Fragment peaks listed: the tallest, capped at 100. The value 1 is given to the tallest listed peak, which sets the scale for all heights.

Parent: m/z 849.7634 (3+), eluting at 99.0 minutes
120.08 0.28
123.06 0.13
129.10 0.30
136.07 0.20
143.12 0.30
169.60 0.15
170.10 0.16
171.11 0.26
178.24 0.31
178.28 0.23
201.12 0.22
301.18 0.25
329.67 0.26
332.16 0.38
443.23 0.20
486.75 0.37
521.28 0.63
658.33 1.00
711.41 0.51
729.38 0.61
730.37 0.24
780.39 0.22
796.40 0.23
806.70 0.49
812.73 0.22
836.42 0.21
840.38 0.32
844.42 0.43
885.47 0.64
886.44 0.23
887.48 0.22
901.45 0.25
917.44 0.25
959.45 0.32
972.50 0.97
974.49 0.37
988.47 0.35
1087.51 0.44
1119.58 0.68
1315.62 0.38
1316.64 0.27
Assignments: 521.28 is y5, 729.38 is y7 +AH, 885.47 is y9 +GV, 443.23 is y9++, 972.50 is y10 +S, 486.75 is y10++, 1119.58 is y11 +F, 796.40 is b7, 959.45 is b8 +Y, 1087.51 is b9 +Q, 1315.62 is b11 +LD, 658.33 is b11++, 170.10 is b3-H2O++, 901.45 is b16-NH3++, 143.12 is int. VA-CO, 171.11 is int. VA, 120.08 is imm F, 136.07 is imm Y
Best hit: LKDNH(+15.99)ATYQLDLFSGVAHGFAAR
ID confidence: 35%
Neutral mass: 2546.268 Da

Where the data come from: Recorded for this sample: organism: Saccharomyces cerevisiae. Protease used: trypsin. Tandem mass spectra were obtained by HCD.